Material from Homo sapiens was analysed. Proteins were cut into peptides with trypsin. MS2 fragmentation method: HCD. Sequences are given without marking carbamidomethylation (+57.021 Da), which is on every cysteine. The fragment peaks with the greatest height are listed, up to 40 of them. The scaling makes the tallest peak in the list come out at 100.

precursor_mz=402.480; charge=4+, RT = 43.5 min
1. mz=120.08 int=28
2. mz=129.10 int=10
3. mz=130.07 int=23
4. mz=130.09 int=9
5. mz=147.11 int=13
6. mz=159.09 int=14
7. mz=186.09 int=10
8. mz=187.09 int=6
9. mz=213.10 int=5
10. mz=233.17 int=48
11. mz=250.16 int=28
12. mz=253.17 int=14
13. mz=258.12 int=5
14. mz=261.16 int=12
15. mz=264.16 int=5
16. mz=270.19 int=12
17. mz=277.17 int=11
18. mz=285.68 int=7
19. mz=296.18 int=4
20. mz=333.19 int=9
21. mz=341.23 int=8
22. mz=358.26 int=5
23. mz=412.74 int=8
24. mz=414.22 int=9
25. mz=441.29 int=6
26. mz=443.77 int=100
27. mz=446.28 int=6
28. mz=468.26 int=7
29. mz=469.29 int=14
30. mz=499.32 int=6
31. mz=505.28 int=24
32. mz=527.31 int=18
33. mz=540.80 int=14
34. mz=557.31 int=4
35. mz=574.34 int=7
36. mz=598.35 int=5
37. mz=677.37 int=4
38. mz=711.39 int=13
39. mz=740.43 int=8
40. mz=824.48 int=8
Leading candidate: LRAWAGQLHQLWK (prob. 99%)
Intensity explained: 41% | Organism: Homo sapiens | Measured neutral mass: 1605.891 Da | Residues whose order the peaks leave open: L1-R2, G6-Q7
Labelled peaks: y1-H2O 129.10; y1-NH3 130.09; y1 147.11; imm W 159.09; b2-NH3 253.17; b4++ 264.16; b2 270.19; y2 333.19; b3 341.23; y6++ 412.74; RAW internal 414.22; y3 446.28; y7-NH3++ 468.26; a4 499.32; y8++ 505.28; b4 527.31; y9++ 540.80; y4-NH3 557.31; y4 574.34; b5 598.35; y5 711.39; y6 824.48